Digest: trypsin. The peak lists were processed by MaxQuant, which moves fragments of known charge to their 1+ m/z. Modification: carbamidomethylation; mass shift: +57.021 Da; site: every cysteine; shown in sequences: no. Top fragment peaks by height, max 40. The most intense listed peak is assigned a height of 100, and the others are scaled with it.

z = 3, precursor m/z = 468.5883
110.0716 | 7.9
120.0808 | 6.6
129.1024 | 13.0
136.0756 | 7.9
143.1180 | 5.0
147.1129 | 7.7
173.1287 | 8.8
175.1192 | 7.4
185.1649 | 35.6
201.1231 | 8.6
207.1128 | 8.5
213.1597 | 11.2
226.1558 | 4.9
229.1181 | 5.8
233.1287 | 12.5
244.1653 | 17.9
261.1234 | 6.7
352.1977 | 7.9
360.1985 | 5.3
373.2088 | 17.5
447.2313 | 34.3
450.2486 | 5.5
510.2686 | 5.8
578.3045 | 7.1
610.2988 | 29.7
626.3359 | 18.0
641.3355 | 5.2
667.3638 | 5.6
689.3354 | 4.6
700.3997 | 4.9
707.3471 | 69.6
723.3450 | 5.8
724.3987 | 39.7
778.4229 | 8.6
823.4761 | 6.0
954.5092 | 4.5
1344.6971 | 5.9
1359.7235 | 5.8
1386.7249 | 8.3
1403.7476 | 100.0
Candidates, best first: {"RTRPDTVQFAGR": 0.90}
Molecular formula: C59H98N22O18; Error: +0.1 ppm; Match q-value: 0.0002
Ions assigned:
120.0808  Imm-F
175.1192  y1
447.2313  y8++
450.2486  y4
578.3045  y5
626.3359  b5
778.4229  y7
954.5092  b8
1403.7476  parent